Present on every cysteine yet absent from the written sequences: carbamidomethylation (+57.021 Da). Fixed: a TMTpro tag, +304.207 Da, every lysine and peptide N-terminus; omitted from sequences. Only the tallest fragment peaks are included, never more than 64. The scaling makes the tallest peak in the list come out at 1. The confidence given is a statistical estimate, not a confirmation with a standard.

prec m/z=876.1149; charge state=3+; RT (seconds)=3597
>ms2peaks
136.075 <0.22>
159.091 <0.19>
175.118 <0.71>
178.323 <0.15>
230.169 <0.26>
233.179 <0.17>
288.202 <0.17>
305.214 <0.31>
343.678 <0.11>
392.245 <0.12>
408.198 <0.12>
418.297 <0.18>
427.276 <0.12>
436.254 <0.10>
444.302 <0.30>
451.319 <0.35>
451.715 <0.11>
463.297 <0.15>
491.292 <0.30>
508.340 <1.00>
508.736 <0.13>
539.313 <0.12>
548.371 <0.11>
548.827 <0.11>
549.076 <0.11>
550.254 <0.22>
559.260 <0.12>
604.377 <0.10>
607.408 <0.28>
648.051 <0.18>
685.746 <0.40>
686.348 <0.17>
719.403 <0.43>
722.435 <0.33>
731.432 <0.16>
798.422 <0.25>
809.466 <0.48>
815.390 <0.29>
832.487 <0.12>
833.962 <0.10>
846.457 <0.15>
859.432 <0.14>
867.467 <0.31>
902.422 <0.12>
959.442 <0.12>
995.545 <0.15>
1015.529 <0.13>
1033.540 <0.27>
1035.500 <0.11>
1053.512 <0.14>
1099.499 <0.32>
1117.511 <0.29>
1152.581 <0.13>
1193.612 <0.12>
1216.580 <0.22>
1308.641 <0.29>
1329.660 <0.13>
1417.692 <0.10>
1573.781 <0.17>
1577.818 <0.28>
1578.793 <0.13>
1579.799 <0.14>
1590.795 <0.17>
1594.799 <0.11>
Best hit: SFM[+15.9949]ESGGTVLSTNWSDVGK (near certain)
Mods: oxidation on M3; Molecular formula: C102[13C]14H182N24[15N]4O38S; Calculated mass: 2625.3242 Da; Protein match: Protein SGT1 homolog (SUGT1, Q9Y2Z0); Protein positions: 331-349; Species: Homo sapiens
Matched peaks:
451.32: y1
508.34: y2
607.41: y3
722.44: y4
809.47: y5
995.55: y6
392.25: b1
539.31: b2
686.35: b3
815.39: b4
902.42: b5
959.44: b6
1117.51: b8
1216.58: b9
1329.66: b10
1193.61: y8-NH3
1035.50: y17-H2O 2+
1053.51: b8-CH4SO
1099.50: b8-H2O
1152.58: b9-CH4SO
159.09: Imm-W
305.21: whole tag

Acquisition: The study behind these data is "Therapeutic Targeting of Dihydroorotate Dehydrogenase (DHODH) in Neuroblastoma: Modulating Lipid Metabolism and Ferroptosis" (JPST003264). Organism(s): Homo sapiens. Sample details: strain: SK-N-BE(2)C; material: cells; medium: DMEM with 10% fetal bovine serum; mixed conditions: Regorafenib vs DMSO vehicle, DHODH shRNA knockdown vs LacZ control; fraction: fraction 7. The proteins underwent trypsin digestion. The mass spectrometer used was Orbitrap Fusion Lumos, with HCD as the fragmentation method.